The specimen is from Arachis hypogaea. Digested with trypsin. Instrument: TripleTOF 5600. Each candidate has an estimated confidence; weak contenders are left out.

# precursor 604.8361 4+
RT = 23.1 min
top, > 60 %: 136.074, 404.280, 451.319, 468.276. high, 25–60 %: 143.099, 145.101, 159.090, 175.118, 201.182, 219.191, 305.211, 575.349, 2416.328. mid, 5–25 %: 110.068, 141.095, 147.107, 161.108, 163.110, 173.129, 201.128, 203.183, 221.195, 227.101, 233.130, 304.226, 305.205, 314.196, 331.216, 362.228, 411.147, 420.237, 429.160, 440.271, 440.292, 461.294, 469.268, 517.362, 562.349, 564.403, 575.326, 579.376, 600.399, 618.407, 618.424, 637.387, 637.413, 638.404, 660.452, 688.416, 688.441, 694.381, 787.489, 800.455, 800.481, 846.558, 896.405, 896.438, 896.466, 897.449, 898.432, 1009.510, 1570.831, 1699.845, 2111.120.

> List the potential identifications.
(itraq8)-VITVEYAIK(itraq8)DDDDRR 0.99

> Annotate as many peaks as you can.
- b1, 404.280
- Y immonium, 136.074
- p, 2416.328
- intact tag, 305.211
- y1, 175.118
- b2, 517.362
- y2, 331.216
- b3-H2O, 600.399
- y11, 1699.845
- b3, 618.407
- y2-NH3, 314.196